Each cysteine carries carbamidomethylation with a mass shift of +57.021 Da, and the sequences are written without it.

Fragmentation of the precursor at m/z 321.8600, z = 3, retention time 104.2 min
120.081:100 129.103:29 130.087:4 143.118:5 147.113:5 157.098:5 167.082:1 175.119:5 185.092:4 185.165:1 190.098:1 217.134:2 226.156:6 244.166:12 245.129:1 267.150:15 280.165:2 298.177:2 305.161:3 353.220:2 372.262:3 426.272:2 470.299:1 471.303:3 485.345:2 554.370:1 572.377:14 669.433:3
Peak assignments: 147.11 y1 +K, 244.17 y2 +P, 372.26 y3 +K, 485.35 y4 +L, 572.38 y5 +S, 669.43 y6 +P, 129.10 y1-H2O, 130.09 y1-NH3, 226.16 y2-H2O, 554.37 y5-H2O, 267.15 a2, 157.10 int(PS-CO), 167.08 int(PS-H2O), 185.09 int(PS), 217.13 int(FP-CO), 245.13 int(FP), 280.17 int(PSL-H2O), 298.18 int(PSL), 426.27 int(PSLK), 120.08 imm. F
Proposed peptide: FFPSLKPK
Chance of being right: 99%
PTMs: none
Calculated monoisotopic mass: 962.5589 Da
Intensity explained: 91%
Backbone bonds with an ion: 6 of 7
Taxon: Homo sapiens
Residues whose order the peaks leave open: none

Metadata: This sample is of Homo sapiens origin. Experimental condition: strain: HEK293T; material: cells; method: Q Exactive, data-dependent MS/MS. Enzymatic digestion was performed using trypsin. Note that fragmentation was by HCD.